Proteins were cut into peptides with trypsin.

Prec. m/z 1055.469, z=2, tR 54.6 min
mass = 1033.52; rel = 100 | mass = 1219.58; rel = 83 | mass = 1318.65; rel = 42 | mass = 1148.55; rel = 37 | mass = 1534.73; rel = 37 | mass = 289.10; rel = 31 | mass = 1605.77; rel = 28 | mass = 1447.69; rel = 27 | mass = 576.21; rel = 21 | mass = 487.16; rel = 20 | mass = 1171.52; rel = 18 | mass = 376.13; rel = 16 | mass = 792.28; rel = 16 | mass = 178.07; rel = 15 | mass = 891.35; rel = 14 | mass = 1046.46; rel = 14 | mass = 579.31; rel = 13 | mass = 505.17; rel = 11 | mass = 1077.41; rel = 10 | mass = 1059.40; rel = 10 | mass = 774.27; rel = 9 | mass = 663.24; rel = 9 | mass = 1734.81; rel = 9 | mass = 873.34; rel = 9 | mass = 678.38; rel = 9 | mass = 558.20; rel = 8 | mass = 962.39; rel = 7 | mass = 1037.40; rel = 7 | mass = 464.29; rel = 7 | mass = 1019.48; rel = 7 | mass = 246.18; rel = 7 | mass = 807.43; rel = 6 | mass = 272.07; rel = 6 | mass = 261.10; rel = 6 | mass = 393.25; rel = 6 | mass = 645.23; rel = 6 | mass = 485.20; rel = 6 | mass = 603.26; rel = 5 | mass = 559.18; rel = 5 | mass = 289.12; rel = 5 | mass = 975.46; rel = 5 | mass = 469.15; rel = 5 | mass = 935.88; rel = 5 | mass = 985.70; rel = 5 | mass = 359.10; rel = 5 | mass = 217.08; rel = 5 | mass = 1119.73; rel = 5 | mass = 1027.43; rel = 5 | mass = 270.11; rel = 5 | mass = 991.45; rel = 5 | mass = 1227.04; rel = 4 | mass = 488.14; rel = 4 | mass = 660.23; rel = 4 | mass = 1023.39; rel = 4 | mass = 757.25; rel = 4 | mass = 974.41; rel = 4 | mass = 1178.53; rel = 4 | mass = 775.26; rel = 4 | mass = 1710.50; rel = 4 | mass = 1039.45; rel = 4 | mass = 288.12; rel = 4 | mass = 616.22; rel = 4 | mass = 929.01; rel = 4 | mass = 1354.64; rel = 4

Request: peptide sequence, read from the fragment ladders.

Neutral mass 2108.923 Da (precursor m/z 1055.469, 2+).

y ladder, starting at 19.018 for water plus a proton, read from the C-terminus:
y2 246.18: +227.16 = maybe K + V; order not shown
y3 393.25: +147.07 = F
y4 464.29: +71.04 = A
y5 579.31: +115.02 = D
y6 678.38: +99.07 = V
y7 807.43: +129.05 = E
y9 1033.52: +226.09 = maybe E + P; order not shown
y10 1148.55: +115.03 = D
y11 1219.58: +71.03 = A
y12 1318.65: +99.07 = V
y13 1447.69: +129.04 = E
y14 1534.73: +87.04 = S
y15 1605.77: +71.04 = A
y16 1734.81: +129.04 = E
The whole peptide (MH+) lies 375.12 above the last y ion, matching an unresolved gap

Starting from a proton (1.007), the b series reads from the N-terminus:
b2 289.10: +288.09 = maybe C(+57.02) + Q; order not shown
b3 376.13: +87.03 = S
b4 505.17: +129.04 = E
b5 576.21: +71.04 = A
b6 663.24: +87.03 = S
b7 792.28: +129.04 = E
b8 891.35: +99.07 = V
b9 962.39: +71.04 = A
b10 1077.41: +115.02 = D

These steps get as far as [288.09]SEASEVAD[226.09]EVDAF[227.16], leaving the gaps open.

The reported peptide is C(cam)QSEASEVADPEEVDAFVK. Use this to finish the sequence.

288.09: C(cam)Q, 288.089 by calculation
226.09: PE, 226.095 by calculation
227.16: VK, 227.163 by calculation
Total: 2108.921 Da calculated, 2108.923 Da from the precursor.

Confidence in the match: very strong
Matched peaks:
- 246.18: y2
- 393.25: y3
- 464.29: y4
- 579.31: y5
- 678.38: y6
- 807.43: y7
- 1033.52: y9
- 1148.55: y10
- 1219.58: y11
- 1318.65: y12
- 1447.69: y13
- 1534.73: y14
- 1605.77: y15
- 1734.81: y16
- 975.46: y18 2+
- 289.10: b2
- 376.13: b3
- 505.17: b4
- 576.21: b5
- 663.24: b6
- 792.28: b7
- 891.35: b8
- 962.39: b9
- 1077.41: b10
- 272.07: b2-NH3
- 359.10: b3-NH3
- 487.16: b4-H2O
- 488.14: b4-NH3
- 558.20: b5-H2O
- 559.18: b5-NH3
- 645.23: b6-H2O
- 774.27: b7-H2O
- 775.26: b7-NH3
- 873.34: b8-H2O
- 1059.40: b10-H2O
- 261.10: a2
- 1046.46: precursor-H2O 2+
- 217.08: SE internal
- 270.11: SEA-H2O internal
- 288.12: SEA internal